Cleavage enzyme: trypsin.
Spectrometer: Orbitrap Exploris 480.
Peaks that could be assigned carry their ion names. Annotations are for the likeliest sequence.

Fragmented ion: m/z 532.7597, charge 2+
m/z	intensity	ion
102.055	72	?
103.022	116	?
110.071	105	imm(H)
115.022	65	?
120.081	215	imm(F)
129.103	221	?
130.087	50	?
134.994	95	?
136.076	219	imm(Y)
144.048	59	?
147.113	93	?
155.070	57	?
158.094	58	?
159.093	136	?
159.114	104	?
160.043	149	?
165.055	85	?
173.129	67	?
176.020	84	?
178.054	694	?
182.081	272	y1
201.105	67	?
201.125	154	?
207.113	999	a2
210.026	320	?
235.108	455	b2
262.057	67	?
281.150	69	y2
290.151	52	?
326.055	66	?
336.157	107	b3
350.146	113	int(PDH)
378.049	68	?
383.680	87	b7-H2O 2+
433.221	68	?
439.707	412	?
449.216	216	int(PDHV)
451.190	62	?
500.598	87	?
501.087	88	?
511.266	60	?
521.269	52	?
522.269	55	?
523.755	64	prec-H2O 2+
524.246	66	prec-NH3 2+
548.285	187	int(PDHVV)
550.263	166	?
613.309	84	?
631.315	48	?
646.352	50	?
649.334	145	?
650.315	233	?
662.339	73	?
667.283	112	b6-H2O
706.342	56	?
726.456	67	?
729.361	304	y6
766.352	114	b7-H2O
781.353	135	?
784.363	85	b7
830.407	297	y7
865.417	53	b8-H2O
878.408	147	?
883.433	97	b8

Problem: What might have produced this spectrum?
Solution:
1. SFTPDHVVY (strong, 90%)

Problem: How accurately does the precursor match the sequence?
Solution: The calculated m/z comes out at 532.7560, for an error of +6.9 ppm.

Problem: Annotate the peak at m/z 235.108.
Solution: The ion observed at m/z 235.108 is b2. It represents the first 2 residues (SF), charge 1+.

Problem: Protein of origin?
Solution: Caveolae-associated protein 1 (CAVIN1, Q6NZI2), residues 300 to 308.